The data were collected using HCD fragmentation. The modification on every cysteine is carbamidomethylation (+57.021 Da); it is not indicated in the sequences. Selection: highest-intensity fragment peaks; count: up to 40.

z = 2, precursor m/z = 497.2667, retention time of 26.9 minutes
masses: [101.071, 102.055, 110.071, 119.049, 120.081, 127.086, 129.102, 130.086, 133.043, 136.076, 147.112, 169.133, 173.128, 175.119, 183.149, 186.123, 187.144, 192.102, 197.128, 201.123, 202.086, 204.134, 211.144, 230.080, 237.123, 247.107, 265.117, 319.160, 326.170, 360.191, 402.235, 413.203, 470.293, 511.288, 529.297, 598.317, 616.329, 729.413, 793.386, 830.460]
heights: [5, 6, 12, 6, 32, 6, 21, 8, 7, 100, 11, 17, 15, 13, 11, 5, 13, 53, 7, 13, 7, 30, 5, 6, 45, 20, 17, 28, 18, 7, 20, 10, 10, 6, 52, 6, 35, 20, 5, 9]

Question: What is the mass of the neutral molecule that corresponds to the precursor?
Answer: Take the m/z, subtract 1.00728, multiply what remains by 2, and you get 992.519 Da.

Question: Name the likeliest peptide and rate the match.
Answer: YTLSPIN[Deamidated]GK
How sure: 0.99

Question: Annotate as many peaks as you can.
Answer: y1-H2O (129.102), y1-NH3 (130.086), immonium Y (136.076), y1 (147.112), int(LS-CO) (173.128), int(PI-CO) (183.149), y2-H2O (186.123), int(LS) (201.123), y2 (204.134), int(PI) (211.144), a2 (237.123), b2-H2O (247.107), b2 (265.117), y3 (319.160), int(PIN[Deamidated]) (326.170), b3-H2O (360.191), int(SPIN[Deamidated]) (413.203), y5 (529.297), y6-H2O (598.317), y6 (616.329), y7 (729.413), y8 (830.460)

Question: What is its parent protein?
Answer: EH domain-containing protein 4 (EHD4, Q9H223), residues 456 to 464.

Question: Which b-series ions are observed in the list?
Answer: b2.